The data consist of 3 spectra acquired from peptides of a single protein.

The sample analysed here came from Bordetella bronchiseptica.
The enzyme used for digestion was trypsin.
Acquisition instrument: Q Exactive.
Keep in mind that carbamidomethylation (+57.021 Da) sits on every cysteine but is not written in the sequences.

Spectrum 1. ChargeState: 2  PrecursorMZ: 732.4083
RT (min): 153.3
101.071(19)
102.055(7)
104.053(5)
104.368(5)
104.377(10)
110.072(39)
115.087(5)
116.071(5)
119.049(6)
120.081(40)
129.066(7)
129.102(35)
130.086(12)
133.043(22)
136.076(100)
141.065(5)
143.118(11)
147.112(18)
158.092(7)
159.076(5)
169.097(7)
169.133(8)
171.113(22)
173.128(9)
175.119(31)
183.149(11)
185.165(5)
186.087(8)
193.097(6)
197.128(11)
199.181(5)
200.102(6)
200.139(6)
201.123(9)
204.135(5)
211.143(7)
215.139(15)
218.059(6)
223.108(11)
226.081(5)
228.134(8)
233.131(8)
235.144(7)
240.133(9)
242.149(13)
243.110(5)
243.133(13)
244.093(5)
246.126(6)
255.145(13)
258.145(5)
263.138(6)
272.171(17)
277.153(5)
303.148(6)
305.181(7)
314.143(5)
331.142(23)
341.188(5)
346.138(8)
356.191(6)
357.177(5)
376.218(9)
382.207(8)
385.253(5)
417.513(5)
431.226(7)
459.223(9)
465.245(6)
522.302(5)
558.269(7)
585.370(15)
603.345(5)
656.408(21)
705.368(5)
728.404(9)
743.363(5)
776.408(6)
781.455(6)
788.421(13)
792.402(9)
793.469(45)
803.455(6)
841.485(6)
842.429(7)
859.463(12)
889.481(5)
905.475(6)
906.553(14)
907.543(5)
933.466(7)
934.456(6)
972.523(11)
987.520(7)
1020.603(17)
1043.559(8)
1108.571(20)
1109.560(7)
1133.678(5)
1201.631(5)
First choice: LGCLNIHASLLPR
Match probability: 0.99
Assigned peaks: {"y7": 793.47, "imm(H)": 110.07, "y1": 175.12, "b3": 331.14, "b2": 171.11, "imm(C(cam))": 133.04, "y6": 656.41, "y2": 272.17, "y9": 1020.60, "y5": 585.37, "y8": 906.55, "y2-NH3": 255.15, "a2": 143.12, "y1-NH3": 158.09, "b8-H2O++": 431.23, "b5": 558.27, "a3": 303.15, "y3": 385.25, "y10": 1133.68}

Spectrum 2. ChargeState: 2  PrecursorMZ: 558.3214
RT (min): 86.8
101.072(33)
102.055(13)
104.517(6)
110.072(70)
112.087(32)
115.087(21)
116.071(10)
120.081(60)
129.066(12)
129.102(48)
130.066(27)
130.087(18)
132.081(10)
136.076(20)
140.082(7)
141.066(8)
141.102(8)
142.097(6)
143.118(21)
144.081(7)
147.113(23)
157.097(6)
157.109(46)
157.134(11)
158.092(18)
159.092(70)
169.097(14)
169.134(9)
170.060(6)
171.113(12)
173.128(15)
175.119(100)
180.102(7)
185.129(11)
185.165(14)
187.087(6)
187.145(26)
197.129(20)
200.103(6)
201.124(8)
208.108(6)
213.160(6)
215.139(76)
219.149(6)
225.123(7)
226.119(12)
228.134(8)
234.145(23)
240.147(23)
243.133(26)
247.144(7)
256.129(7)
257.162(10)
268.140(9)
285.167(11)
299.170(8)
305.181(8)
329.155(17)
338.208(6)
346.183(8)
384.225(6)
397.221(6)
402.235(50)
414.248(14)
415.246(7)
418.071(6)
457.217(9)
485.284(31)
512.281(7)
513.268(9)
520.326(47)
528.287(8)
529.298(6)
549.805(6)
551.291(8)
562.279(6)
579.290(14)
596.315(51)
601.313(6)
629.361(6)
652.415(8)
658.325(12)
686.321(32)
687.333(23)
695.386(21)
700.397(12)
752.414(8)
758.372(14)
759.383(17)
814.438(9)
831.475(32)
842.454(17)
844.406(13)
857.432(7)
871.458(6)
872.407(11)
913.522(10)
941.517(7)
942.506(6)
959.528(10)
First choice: RQPVDVFVR
Match probability: 0.99
Assigned peaks: {"y1": 175.12, "imm(F)": 120.08, "b5": 596.32, "y4": 520.33, "y1-H2O": 157.11, "imm(Q)": 101.07, "y7": 831.48, "imm(R-NH3)": 112.09, "b6": 695.39, "y1-NH3": 158.09, "b7": 842.45, "b5-NH3": 579.29, "b2": 285.17, "y2-NH3": 257.16, "y8": 959.53, "a8": 913.52, "b2-NH3": 268.14, "y7-NH3": 814.44, "b8": 941.52, "parent-NH3++": 549.81, "y8-NH3": 942.51}
Likely interfering peptide: RGDQTQWVAVQPASK (3+), giving y1 147.11, y2 234.15, y3 305.18, b3 329.16, y4 402.24, b4 457.22, y6 629.36, b6 686.32, y7 700.40, b7 872.41

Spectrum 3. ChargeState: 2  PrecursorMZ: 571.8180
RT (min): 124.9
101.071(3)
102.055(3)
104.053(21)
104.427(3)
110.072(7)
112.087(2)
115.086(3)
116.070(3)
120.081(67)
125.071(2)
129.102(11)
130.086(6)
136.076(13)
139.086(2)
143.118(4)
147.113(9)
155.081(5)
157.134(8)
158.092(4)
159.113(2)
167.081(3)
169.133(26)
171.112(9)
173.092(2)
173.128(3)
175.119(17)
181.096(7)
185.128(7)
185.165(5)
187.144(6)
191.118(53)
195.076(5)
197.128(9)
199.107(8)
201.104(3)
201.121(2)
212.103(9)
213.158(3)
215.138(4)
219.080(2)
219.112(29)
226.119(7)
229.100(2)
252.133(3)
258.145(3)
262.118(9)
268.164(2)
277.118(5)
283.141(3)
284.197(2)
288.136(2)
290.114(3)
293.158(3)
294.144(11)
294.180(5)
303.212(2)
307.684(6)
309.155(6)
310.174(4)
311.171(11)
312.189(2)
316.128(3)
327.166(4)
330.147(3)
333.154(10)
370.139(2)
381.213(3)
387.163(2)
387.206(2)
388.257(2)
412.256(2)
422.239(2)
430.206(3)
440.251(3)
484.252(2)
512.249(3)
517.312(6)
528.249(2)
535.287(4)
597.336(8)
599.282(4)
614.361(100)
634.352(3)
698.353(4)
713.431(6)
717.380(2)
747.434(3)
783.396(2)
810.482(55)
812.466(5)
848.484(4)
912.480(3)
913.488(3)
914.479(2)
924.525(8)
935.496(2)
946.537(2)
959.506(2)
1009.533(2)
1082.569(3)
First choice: AFNPVPGATIR
Match probability: 0.99
Assigned peaks: {"y6": 614.36, "imm(F)": 120.08, "y8": 810.48, "a2": 191.12, "b2": 219.11, "internal-PV-CO": 169.13, "y1": 175.12, "internal-NPV": 311.17, "b3": 333.15, "internal-PV": 197.13, "internal-FN": 262.12, "internal-NP": 212.10, "y9": 924.53, "y6-NH3": 597.34, "internal-PGA": 226.12, "y7": 713.43, "y6++": 307.68, "y5": 517.31, "internal-TI-CO": 187.14, "internal-PG": 155.08, "internal-PVP": 294.18, "internal-TI": 215.14, "internal-PGAT": 327.17, "y1-NH3": 158.09, "b2-H2O": 201.10, "b4": 430.21, "b3-NH3": 316.13, "internal-PGATI": 440.25, "b5-NH3": 512.25, "internal-PVPGA": 422.24, "imm(R-NH3)": 112.09, "internal-AT": 173.09}
Likely interfering peptide: MPTLVAM(ox)AYK (2+), giving y1 147.11, b2 229.10, y2 310.17, b3 330.15, y3 381.21, y4 528.25, y5 599.28, y6 698.35, y8 912.48, y9 1009.53

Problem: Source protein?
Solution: Methionyl-tRNA formyltransferase (fmt, Q7WQS8).

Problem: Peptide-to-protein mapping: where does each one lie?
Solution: LGCLNIHASLLPR (109-121), AFNPVPGATIR (234-244), RQPVDVFVR (300-308).

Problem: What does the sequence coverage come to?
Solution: Together they cover 33 out of 312 residues (11%).